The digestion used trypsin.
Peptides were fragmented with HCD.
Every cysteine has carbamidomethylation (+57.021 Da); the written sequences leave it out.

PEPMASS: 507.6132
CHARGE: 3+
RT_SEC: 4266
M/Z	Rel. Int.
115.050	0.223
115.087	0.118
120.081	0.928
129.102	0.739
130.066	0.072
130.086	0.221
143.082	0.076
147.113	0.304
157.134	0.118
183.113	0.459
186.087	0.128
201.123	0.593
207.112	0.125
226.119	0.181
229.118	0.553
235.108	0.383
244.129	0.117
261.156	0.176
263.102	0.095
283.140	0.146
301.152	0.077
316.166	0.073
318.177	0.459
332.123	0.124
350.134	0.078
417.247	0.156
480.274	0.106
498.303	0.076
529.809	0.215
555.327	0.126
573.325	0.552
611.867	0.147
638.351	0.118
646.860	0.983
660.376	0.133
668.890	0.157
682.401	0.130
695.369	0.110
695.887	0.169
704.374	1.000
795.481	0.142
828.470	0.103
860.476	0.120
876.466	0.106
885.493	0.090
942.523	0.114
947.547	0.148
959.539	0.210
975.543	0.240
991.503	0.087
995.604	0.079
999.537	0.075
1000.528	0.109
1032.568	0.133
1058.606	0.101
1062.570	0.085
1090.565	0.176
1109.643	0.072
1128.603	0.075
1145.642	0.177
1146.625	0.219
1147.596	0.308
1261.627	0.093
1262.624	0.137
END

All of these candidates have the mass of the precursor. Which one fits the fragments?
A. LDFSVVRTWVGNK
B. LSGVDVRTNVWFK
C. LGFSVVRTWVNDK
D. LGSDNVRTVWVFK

It is A, LDFSVVRTWVGNK.

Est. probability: 0.99
Peak assignments:
F immonium 120.081
y1-H2O 129.102
y1-NH3 130.086
y1 147.113
a2 201.123
internal FS-CO 207.112
b2 229.118
internal FS 235.108
y2-NH3 244.129
y2 261.156
internal DF 263.102
y3-NH3 301.152
y3 318.177
internal DFS-H2O 332.123
internal DFS 350.134
y4 417.247
y8^2+ 480.274
y9^2+ 529.809
y10^2+ 573.325
y11-NH3^2+ 638.351
y11^2+ 646.860
y12-H2O^2+ 695.369
y6 704.374
y7 860.476
y8-NH3 942.523
y8 959.539
y9 1058.606
y10 1145.642